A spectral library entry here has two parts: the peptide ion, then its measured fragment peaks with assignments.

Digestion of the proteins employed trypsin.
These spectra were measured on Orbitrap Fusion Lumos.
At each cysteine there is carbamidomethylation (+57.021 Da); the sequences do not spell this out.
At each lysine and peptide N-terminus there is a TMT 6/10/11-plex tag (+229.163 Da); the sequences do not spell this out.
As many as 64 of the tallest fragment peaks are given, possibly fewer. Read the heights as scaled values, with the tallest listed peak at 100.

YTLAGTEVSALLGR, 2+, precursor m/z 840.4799
mz 110.071 intens 7.3
mz 116.157 intens 10.6
mz 138.010 intens 8.3
mz 148.009 intens 7.3
mz 148.026 intens 7.6
mz 148.036 intens 7.5
mz 154.602 intens 7.3
mz 158.092 intens 8.3 <y1-NH3>
mz 175.118 intens 33.7 <y1>
mz 188.159 intens 11.8
mz 198.459 intens 7.7
mz 209.059 intens 23.8
mz 211.343 intens 8.4
mz 219.468 intens 8.7
mz 230.170 intens 100.0 <cleaved tag>
mz 232.141 intens 15.1 <y2>
mz 282.330 intens 10.1
mz 327.422 intens 9.3
mz 356.771 intens 8.4
mz 358.303 intens 9.9
mz 365.238 intens 16.5 <a1>
mz 369.177 intens 9.4
mz 375.293 intens 9.8
mz 393.233 intens 57.2 <b1>
mz 409.733 intens 13.0
mz 415.147 intens 10.3
mz 427.861 intens 9.0
mz 430.870 intens 8.8
mz 450.253 intens 9.4
mz 452.136 intens 8.8
mz 466.286 intens 16.9 <a2>
mz 480.284 intens 8.4
mz 488.495 intens 9.7
mz 494.281 intens 49.5 <b2>
mz 567.306 intens 15.3
mz 606.818 intens 9.9
mz 607.364 intens 43.4 <b3>
mz 616.378 intens 14.1 <y6>
mz 630.310 intens 8.7
mz 647.508 intens 9.6
mz 678.401 intens 21.4 <b4>
mz 715.445 intens 28.6 <y7>
mz 735.425 intens 19.0 <b5>
mz 795.950 intens 9.7
mz 818.462 intens 15.4 <b6-H2O>
mz 825.474 intens 10.2
mz 831.476 intens 24.8 <prec-H2O++>
mz 836.471 intens 12.4 <b6>
mz 898.093 intens 9.2
mz 965.512 intens 43.3 <b7>
mz 1002.556 intens 40.0 <y10>
mz 1064.577 intens 14.9 <b8>
mz 1073.596 intens 46.9 <y11>
mz 1151.617 intens 12.3 <b9>
mz 1186.680 intens 27.3 <y12>
mz 1204.648 intens 14.1 <b10-H2O>
mz 1204.741 intens 10.1
mz 1287.727 intens 52.7 <y13>
mz 1291.481 intens 10.5
mz 1450.789 intens 32.9
mz 1460.338 intens 11.2
mz 1521.826 intens 97.7
mz 1524.834 intens 46.5
mz 1623.704 intens 10.2
ID confidence: 99%